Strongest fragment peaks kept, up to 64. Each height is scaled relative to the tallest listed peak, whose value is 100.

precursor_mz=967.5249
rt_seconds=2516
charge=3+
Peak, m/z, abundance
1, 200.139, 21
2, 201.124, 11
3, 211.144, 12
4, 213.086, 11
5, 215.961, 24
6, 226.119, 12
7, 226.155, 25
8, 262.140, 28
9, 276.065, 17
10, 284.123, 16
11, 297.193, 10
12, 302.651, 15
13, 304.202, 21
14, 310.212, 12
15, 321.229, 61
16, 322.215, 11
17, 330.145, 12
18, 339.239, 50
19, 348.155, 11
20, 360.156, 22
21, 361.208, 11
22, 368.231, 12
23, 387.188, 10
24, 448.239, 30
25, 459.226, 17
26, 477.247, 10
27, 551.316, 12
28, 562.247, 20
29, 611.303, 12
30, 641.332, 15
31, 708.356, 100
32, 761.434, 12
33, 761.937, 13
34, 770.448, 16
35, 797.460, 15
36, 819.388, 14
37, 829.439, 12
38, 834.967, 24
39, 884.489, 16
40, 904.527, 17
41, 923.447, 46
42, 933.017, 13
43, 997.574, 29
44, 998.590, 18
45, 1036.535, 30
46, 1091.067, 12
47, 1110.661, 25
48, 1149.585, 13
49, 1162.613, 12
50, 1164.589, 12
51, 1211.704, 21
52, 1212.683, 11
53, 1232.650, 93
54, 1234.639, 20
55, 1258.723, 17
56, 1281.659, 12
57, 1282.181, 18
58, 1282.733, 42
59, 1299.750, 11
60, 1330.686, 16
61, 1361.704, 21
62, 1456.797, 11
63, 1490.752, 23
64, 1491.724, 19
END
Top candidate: KPLPDFVSILTAKEEPVISQPYSVDK (99%)
Modifications: none; Error: -1.9 ppm; Share of listed intensity explained: 73%; Cleavages seen: 19 of 25; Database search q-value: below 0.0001; Protein: 40S ribosomal protein S3 (EmuJ_001167300, A0A068XTZ1); Protein's organism: Echinococcus multilocularis; Residues whose order the peaks leave open: K1-P2, P4-D5, F6-V7, P16-V17, S19-Q20, D25-K26
Peak labels: 200.139 [internal-AK] | 201.124 [internal-SI] | 211.144 [internal-PL] | 213.086 [internal-PD] | 226.119 [internal-QP] | 226.155 [b_2] | 262.140 [y_2] | 310.212 [internal-PVI] | 321.229 [b_3-H2O] | 322.215 [b_3-NH3] | 330.145 [internal-PYS-H2O] | 339.239 [b_3] | 348.155 [internal-PYS] | 360.156 [internal-PDF] | 361.208 [y_3] | 387.188 [internal-KEE] | 448.239 [y_4] | 459.226 [internal-PDFV] | 551.316 [b_5] | 562.247 [internal-PYSVD] | 611.303 [y_5] | 708.356 [y_6] | 761.434 [b_14-H2O++] | 761.937 [b_14-NH3++] | 770.448 [b_14++] | 797.460 [b_7] | 819.388 [y_7-NH3] | 834.967 [b_15++] | 884.489 [b_8] | 923.447 [y_8] | 933.017 [b_17++] | 997.574 [b_9] | 1036.535 [y_9] | 1110.661 [b_10] | 1211.704 [b_11] | 1232.650 [y_11] | 1281.659 [y_23++] | 1282.733 [b_12] | 1361.704 [y_12] | 1490.752 [y_13]

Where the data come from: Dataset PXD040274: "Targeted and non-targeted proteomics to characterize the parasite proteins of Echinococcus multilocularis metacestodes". The specimen is from Echinococcus multilocularis. Sample conditions: material: metacestode vesicle tissue; method: nanoLC C18, Q Exactive, data-dependent label-free. Proteins were cut into peptides with trypsin. Ions fragmented via HCD.